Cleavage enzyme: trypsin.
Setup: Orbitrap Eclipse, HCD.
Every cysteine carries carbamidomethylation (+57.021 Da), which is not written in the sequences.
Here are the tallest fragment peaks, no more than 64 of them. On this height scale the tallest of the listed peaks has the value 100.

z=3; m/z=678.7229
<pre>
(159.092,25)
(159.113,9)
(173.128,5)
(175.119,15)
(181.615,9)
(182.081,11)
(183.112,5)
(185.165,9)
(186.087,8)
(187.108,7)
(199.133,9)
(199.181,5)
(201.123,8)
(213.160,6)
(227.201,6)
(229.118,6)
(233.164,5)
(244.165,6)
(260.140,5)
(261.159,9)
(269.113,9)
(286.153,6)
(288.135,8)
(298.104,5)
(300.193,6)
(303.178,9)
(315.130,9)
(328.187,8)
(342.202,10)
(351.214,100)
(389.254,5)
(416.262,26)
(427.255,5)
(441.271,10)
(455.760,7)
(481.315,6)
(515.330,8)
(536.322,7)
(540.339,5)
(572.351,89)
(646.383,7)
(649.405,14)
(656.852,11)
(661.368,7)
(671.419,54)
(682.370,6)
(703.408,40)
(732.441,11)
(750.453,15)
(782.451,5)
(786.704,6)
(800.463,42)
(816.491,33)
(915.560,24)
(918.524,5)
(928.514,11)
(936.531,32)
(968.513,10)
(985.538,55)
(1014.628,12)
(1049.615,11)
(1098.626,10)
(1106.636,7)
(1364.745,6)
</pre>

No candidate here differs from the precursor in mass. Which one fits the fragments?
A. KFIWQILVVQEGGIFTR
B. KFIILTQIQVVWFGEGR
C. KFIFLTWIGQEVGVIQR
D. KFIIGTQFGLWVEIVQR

C, KFIFLTWIGQEVGVIQR.

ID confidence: 0.99
Matched peaks:
* 175.119 = y_1
* 303.178 = y_2
* 416.262 = y_3
* 515.330 = y_4
* 572.351 = y_5
* 671.419 = y_6
* 800.463 = y_7
* 928.514 = y_8
* 985.538 = y_9
* 1098.626 = y_10
* 389.254 = b_3
* 536.322 = b_4
* 649.405 = b_5
* 750.453 = b_6
* 936.531 = b_7
* 1049.615 = b_8
* 1106.636 = b_9
* 682.370 = b_11++
* 286.153 = y_2-NH3
* 782.451 = y_7-H2O
* 455.760 = y_8-H2O++
* 968.513 = y_9-NH3
* 732.441 = b_6-H2O
* 918.524 = b_7-H2O
* 185.165 = int. VI-CO
* 186.087 = int. GQ
* 201.123 = int. EV-CO
* 213.160 = int. VI
* 229.118 = int. EV
* 233.164 = int. FI-CO
* 260.140 = int. TW-CO
* 261.159 = int. FI
* 288.135 = int. TW
* 315.130 = int. GQE
* 159.092 = immonium W